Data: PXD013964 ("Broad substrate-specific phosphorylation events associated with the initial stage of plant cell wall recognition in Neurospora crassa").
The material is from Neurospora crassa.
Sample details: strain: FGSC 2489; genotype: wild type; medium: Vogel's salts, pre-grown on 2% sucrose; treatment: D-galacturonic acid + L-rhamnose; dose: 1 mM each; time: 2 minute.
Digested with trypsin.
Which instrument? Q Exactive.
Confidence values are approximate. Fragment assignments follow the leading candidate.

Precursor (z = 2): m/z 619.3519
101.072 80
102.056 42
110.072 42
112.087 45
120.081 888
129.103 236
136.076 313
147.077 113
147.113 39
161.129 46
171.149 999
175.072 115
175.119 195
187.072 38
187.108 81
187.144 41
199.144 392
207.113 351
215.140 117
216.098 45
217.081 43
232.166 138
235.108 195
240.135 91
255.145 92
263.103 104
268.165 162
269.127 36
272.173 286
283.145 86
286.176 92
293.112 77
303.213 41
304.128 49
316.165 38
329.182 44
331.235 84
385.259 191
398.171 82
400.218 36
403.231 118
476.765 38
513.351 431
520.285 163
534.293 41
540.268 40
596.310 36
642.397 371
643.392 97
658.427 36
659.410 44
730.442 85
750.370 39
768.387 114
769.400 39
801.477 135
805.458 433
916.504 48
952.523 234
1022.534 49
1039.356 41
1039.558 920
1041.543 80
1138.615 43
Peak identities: y1 175.119; y2 272.173; y3 385.259; y4 513.351; y5 642.397; y6 805.458; y6++ 403.231; y7 952.523; y7++ 476.765; y8 1039.558; y8++ 520.285; y9 1138.615; b2 199.144; b3 286.176; b5 596.310; y2-NH3 255.145; y8-NH3 1022.534; b3-H2O 268.165; a2 171.149; internal VS 187.108; internal SF-CO 207.113; internal SF 235.108; internal YE 293.112; internal SFY 398.171; internal YEKL 534.293; Imm-E 102.056; Imm-R-NH3 112.087; Imm-F 120.081; Imm-Y 136.076
Candidate: VVSFYEKLPR (confident)
Mods: none | Monoisotopic mass: 1236.6867 Da | Error: +2.1 ppm | Explained intensity: 75% | From protein: ATP synthase subunit F (NCU05220, Q7S8I6) | Protein positions: 35-44